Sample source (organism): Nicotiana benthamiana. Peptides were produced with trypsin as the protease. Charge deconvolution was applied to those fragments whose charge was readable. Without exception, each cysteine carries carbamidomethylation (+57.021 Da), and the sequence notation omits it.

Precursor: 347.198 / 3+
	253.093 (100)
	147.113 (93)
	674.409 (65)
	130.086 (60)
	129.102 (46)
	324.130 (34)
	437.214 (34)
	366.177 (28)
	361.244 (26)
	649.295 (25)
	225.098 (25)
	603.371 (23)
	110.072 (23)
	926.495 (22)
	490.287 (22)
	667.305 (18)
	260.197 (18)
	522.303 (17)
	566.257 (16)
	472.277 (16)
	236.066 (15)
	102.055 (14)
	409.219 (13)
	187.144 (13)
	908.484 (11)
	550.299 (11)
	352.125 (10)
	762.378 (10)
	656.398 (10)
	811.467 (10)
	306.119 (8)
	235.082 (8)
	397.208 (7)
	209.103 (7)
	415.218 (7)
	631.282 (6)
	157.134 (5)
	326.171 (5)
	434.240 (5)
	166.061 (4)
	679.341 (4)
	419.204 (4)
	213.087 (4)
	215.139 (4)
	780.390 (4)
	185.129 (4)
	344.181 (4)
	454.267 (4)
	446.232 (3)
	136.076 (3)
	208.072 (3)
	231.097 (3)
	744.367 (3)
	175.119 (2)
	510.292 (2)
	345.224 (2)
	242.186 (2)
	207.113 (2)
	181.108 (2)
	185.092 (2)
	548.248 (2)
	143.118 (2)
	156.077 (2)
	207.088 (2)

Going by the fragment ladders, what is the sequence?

Precursor: m/z 347.198; charge: 3+; neutral mass: 1038.572 Da.

y ladder, starting at 19.018 for water plus a proton, read from the C-terminus:
y1 147.113: +128.095 = K
y2 260.197: +113.084 = L/I
y3 361.244: +101.047 = T
y4 490.287: +129.043 = E
y5 603.371: +113.084 = L/I
y6 674.409: +71.038 = A
y7 811.467: +137.058 = H
y8 926.495: +115.028 = D
Step from the final y ion to the whole peptide (MH+): 113.08 = L/I

The b ions, taken from the N-terminus, build up from a proton (1.007):
b 366.177: +365.170 = a gap (residues unknown)
b 437.214: +71.037 = A
b 550.299: +113.085 = L/I
b 679.341: +129.042 = E
b 780.390: +101.049 = T
Taking water and the last b ion from MH+ leaves 241.18 = possibly K + L/I (order not shown)

The matched sequence, IDHALETIK, has a theoretical mass of 1038.571 Da. Caveat: nothing in these steps tells L from I.

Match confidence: very strong, 99%
Identified fragments:
DH internal 253.093
y1 147.113
y6 674.409
y1-NH3 130.086
y1-H2O 129.102
DHA internal 324.130
b4 437.214
b3 366.177
y3 361.244
DH-CO internal 225.098
y5 603.371
imm. H 110.072
y8 926.495
y4 490.287
y2 260.197
a5 522.303
y4-H2O 472.277
imm. E 102.055
a4 409.219
TI-CO internal 187.144
y8-H2O 908.484
b5 550.299
b7-H2O 762.378
y6-H2O 656.398
y7 811.467
HA internal 209.103
ALET internal 415.218
AL-CO internal 157.134
LET-H2O internal 326.171
b6 679.341
b4-H2O 419.204
ET-H2O internal 213.087
TI internal 215.139
b7 780.390
AL internal 185.129
LET internal 344.181
ET internal 231.097
y2-H2O 242.186
HA-CO internal 181.108